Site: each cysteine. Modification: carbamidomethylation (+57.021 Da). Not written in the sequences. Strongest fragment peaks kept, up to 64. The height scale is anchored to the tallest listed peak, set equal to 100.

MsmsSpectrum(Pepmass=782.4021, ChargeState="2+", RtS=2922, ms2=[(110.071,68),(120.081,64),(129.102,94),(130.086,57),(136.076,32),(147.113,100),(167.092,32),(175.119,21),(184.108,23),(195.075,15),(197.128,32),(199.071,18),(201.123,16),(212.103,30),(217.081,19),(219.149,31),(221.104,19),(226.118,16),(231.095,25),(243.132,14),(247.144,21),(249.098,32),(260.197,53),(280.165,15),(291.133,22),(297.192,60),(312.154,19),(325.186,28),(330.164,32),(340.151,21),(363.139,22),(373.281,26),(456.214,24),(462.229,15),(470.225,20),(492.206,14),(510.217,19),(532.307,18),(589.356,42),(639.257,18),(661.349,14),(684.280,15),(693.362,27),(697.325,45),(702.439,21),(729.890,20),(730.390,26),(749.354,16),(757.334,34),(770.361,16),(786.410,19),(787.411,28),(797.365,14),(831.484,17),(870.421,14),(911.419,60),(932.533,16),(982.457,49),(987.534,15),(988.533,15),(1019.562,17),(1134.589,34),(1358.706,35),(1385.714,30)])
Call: [Acetyl]-M[Oxidation]QLNSTEISELIK
How sure: 0.99
Alternative assignments: none
PTMs: acetylation on the N-terminus and oxidation on M1
Chemical formula: C66H114N16O25S
Calculated mass: 1562.7862 Da
Matched intensity: 24%
Bonds covered: 8 of 12
Source protein: ATP synthase subunit alpha (atpA, P0ABB2)
Species: Escherichia coli
Neutral mass: 1562.790 Da
Residues whose order the peaks leave open: M1-N4, S9-E10
Annotation: 129.102 y1-18 | 130.086 y1-17 | 147.113 y1 | 260.197 y2 | 373.281 y3 | 589.356 y5 | 702.439 y6 | 831.484 y7 | 932.533 y8 | 1019.562 y9

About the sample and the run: Material from Escherichia coli was analysed. enzyme=trypsin. Note that the data were acquired on Q Exactive with HCD fragmentation.